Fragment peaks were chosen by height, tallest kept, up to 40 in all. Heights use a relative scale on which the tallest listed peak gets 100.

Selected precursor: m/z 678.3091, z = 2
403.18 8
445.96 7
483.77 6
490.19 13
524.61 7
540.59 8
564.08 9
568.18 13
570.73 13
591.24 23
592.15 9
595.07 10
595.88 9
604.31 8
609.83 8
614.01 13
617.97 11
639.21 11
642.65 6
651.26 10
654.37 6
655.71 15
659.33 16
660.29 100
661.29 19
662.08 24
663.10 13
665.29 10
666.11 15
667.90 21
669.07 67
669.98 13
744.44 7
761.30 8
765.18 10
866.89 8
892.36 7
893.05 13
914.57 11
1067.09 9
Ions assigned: 403.18 is y3 +VER, 490.19 is y4 +S, 591.24 is y5 +T, 761.30 is y7 +VA, 892.36 is y8 +M, 595.07 is b6, 765.18 is b8 +VA, 524.61 is y10-H2O^2+, 445.96 is b5-H2O, 669.07 is precursor-H2O^2+, 592.15 is y5 isotope
Matches:
1. DSSSSMVATSVER: 99%
Mods: none
Calculated mass: 1354.6035 Da
Precursor mass error: +0.1 ppm
Bonds covered: 5 of 12
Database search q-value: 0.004
Species: Ceratopteris richardii
Measured neutral mass: 1354.604 Da
Stretches of unproven order: D1-S5, V7-A8, V11-R13

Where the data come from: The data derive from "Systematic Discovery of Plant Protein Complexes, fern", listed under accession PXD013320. The material is from Ceratopteris richardii. Sample conditions: run type: fraction series; material: frond extract; extract: native extract, size exclusion chromatography. Protease for the digest: trypsin. The measurements were made on Orbitrap Fusion. Fragment tolerance: 0.5 m/z.